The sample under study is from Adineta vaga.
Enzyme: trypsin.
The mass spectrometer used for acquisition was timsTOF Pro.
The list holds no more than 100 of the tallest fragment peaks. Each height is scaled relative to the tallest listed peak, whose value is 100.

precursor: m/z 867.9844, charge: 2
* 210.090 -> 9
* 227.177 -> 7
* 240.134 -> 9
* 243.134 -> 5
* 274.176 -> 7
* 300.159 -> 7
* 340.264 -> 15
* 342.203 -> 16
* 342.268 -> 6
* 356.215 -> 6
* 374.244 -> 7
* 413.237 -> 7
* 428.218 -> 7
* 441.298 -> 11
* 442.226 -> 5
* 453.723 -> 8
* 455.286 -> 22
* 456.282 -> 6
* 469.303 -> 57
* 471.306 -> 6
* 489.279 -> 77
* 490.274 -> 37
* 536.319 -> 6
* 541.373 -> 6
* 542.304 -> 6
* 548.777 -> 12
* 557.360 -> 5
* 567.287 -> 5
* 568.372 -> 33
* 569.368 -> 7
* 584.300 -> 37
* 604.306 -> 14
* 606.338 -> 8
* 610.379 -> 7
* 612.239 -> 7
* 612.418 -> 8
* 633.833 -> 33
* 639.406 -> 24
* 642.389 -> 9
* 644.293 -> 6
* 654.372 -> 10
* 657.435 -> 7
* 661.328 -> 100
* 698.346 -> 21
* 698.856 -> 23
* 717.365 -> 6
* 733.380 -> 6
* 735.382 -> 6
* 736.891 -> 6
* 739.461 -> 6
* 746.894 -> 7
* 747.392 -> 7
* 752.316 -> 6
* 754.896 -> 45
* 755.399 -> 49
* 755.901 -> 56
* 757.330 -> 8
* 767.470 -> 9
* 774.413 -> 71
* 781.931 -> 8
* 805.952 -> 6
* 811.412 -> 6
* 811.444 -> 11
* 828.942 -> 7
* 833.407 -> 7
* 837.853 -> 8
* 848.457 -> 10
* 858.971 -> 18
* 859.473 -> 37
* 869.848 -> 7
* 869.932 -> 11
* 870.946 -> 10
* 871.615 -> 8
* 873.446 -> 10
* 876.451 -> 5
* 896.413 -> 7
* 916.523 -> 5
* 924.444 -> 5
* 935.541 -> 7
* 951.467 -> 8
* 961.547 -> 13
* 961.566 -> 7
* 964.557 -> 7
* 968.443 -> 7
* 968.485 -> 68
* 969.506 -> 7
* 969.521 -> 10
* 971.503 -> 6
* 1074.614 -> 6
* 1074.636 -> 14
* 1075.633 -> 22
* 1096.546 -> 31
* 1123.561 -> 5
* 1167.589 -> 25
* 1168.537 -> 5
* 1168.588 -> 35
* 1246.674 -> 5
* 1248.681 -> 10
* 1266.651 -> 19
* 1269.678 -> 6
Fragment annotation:
b2 227.177
internal LE 243.134
b3 340.264
internal LEV 342.203
internal LEVA 413.237
internal EVAQ 428.218
internal ILEV 455.286
b4 469.303
y4 489.279
y9++ 548.777
b5 568.372
y10++ 584.300
y5 604.306
y11++ 633.833
b6 639.406
y6-NH3 644.293
y6 661.328
y12++ 698.346
y13++ 754.896
y13++ isotope 755.399
y13++ 2nd isotope 755.901
b7 767.470
y7 774.413
y14++ 811.444
parent-H2O++ 858.971
parent-NH3++ 859.473
y8-NH3 951.467
b8 961.547
y8 968.485
b9 1074.636
y9 1096.546
y10 1167.589
y10 isotope 1168.588
b11 1246.674
y11 1266.651
Rank 1: LILEVAQH[+57.0215]LGDNTVR
Match confidence: very likely
Not ruled out: none
Modified residues: carbamidomethylation on H8 | Theoretical neutral mass: 1733.9424 Da | Matched intensity: 66% | Backbone bonds with an ion: 11 of 14 | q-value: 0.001 | Neutral mass: 1733.954 Da